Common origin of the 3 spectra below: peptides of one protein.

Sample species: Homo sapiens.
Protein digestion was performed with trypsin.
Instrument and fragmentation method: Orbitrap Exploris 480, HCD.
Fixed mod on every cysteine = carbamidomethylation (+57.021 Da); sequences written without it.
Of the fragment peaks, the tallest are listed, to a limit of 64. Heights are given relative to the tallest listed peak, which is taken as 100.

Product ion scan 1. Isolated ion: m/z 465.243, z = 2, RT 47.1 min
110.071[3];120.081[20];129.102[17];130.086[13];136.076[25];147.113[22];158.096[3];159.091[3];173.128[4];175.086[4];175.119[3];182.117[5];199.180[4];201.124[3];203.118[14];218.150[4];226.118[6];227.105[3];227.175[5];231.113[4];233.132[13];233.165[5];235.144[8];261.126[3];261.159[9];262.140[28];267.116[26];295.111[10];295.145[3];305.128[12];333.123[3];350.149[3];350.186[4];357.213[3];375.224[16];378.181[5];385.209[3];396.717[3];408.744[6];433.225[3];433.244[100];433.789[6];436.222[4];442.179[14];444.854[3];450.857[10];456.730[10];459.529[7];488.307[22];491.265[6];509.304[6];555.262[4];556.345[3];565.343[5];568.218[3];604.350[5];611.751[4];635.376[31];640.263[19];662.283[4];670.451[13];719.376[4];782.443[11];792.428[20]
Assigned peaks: 147.113 is y1 +K, 262.140 is y2 +D, 375.224 is y3 +I, 488.307 is y4 +L, 635.376 is y5 +F, 782.443 is y6 +F, 295.111 is b2 +M(+15.99)F, 442.179 is b3 +F, 555.262 is b4 +L, 129.102 is y1-H2O, 130.086 is y1-NH3, 357.213 is y3-H2O, 231.113 is b2-CH4SO, 378.181 is b3-CH4SO, 491.265 is b4-CH4SO, 604.350 is b5-CH4SO, 719.376 is b6-CH4SO, 267.116 is a2, 433.244 is p-CH4SO 2+, 456.730 is p-NH3 2+, 120.081 is imm. F
ID: M(+15.99)FFLIDK (0.99)

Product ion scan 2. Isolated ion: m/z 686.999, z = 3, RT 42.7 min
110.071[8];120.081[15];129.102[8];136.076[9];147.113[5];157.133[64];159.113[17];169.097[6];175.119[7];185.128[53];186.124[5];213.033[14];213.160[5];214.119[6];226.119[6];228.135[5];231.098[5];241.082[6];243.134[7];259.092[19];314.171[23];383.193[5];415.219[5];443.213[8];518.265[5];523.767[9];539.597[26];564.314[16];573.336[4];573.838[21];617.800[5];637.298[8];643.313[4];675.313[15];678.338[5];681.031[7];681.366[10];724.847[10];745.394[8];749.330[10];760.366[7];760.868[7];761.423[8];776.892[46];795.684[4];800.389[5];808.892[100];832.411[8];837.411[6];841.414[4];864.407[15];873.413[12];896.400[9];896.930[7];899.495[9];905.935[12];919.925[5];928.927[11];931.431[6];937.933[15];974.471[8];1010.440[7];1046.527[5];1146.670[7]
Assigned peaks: 175.119 is y1 +R, 637.298 is y5, 837.411 is y7 +TV, 974.471 is y8 +H, 617.800 is y10 2+ +M(+15.99)L, 675.313 is y11 2+ +D, 724.847 is y12 2+ +V, 760.366 is y13 2+ +A, 808.892 is y14 2+ +P, 873.413 is y15 2+ +E, 937.933 is y16 2+ +E, 185.128 is b2 +AL, 314.171 is b3 +E, 443.213 is b4 +E, 643.313 is y11-CH4SO 2+, 776.892 is y14-CH4SO 2+, 841.414 is y15-CH4SO 2+, 864.407 is y15-H2O 2+, 905.935 is y16-CH4SO 2+, 928.927 is y16-H2O 2+, 157.133 is a2, 415.219 is a4, 169.097 is int. PA, 231.098 is int. EE-CO, 241.082 is int. EE-H2O, 243.134 is int. LE, 259.092 is int. EE, 383.193 is int. PAVD, 110.071 is imm. H, 760.868 is y13 2+ isotope
ID: ALEEPAVDM(+15.99)LHTVTDM(+15.99)VR (0.99)

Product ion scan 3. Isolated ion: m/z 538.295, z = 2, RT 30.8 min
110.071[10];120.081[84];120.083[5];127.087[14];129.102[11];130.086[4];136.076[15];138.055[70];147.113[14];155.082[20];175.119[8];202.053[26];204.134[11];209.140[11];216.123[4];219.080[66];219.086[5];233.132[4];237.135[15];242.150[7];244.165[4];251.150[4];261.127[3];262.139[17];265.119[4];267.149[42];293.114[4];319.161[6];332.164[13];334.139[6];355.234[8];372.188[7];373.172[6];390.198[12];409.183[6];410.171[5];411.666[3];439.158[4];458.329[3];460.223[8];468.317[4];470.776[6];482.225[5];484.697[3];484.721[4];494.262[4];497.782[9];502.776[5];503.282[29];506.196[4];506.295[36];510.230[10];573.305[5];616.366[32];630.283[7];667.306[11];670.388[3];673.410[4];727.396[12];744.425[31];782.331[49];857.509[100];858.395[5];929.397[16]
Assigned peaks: 147.113 is y1 +K, 262.139 is y2 +D, 390.198 is y3 +Q, 503.282 is y4 +L, 616.366 is y5 +L, 744.425 is y6 +Q, 857.509 is y7 +L, 502.776 is y8 2+ +M(+15.99), 219.080 is b2 +AM(+15.99), 332.164 is b3 +L, 460.223 is b4 +Q, 573.305 is b5 +L, 129.102 is y1-H2O, 130.086 is y1-NH3, 372.188 is y3-H2O, 373.172 is y3-NH3, 727.396 is y6-NH3, 470.776 is y8-CH4SO 2+, 494.262 is y8-NH3 2+, 155.082 is b2-CH4SO, 506.295 is p-CH4SO 2+, 355.234 is int. LQL, 468.317 is int. LQLL
ID: AM(+15.99)LQLLQDK (0.99)
Likely also present: FFDANYDGK/2 at m/z 538.74, with 204.134 is y2, 319.161 is y3, 410.171 is b3, 482.225 is y4, 667.306 is y6, 782.331 is y7, 929.397 is y8

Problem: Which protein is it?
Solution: Interferon-induced GTP-binding protein Mx1 (MX1, P20591).

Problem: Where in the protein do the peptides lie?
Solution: MFFLIDK (372-378), ALEEPAVDMLHTVTDMVR (464-481), AMLQLLQDK (615-623).

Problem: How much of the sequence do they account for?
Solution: 34 of 662 amino acid residues (5%).